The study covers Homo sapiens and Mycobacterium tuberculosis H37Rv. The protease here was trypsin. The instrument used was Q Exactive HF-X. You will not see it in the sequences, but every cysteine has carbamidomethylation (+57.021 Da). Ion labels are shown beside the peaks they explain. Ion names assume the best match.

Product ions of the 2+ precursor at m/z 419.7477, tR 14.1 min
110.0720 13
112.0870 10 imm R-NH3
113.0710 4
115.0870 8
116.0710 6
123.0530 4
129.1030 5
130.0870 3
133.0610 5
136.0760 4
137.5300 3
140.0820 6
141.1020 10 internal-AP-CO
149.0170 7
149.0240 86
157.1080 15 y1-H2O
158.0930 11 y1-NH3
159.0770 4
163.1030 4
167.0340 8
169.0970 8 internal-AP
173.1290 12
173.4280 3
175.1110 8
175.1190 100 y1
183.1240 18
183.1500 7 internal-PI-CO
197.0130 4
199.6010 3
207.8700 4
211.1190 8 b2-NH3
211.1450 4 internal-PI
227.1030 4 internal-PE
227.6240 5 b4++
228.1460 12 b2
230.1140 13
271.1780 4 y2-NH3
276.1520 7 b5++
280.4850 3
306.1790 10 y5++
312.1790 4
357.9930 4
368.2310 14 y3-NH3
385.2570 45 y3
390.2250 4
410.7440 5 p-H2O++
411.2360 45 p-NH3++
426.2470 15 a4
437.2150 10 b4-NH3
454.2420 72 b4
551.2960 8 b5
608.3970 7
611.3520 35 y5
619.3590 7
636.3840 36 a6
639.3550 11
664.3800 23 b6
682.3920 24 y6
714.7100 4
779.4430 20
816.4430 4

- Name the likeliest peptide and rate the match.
  RAPEPIR (confidence 95%)

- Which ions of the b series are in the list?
  b2, b4, b5 and b6.

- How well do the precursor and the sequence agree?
  The calculated m/z equals 419.7483; accordingly, the error equals -1.5 ppm.

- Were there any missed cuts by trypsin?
  Cleavage did not occur after R1; the total is 1.

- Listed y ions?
  y1, y3, y5 and y6.